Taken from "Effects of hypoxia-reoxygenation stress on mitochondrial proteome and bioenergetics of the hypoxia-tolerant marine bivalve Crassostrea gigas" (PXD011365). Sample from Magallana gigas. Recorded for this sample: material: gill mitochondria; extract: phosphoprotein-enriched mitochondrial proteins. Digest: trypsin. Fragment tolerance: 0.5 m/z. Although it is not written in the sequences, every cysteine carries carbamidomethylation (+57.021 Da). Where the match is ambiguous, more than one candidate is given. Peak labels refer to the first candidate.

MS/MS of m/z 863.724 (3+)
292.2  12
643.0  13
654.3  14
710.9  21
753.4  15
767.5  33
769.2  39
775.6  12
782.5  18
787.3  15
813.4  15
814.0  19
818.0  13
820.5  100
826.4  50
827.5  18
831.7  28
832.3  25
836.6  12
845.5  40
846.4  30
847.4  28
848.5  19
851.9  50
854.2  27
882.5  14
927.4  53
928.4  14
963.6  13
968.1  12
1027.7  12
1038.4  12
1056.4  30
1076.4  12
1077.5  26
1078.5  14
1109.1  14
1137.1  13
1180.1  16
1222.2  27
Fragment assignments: 654.3 (y6); 769.2 (y7 +D); 826.4 (y8 +G); 927.4 (y9 +T); 1056.4 (y10 +E); 643.0 (y12(2+) +DL); 1109.1 (y19(2+)); 710.9 (b11(2+)); 767.5 (b12(2+) +L); 831.7 (b13(2+) +E); 882.5 (b14(2+) +T); 1137.1 (b19(2+)); 1222.2 (b21(2+) +GL); 1038.4 (y10-H2O); 1180.1 (y20-H2O(2+)); 827.5 (y8 M+1); 928.4 (y9 M+1)
Interpretation: IVCPWHSYDFDLETGDSSYGLK - strong
Share of listed intensity explained: 43% | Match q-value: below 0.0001 | Neutral mass: 2588.150 Da | Residues the ladder does not order: I1-C3, P4-F10, S17-Y19, G20-L21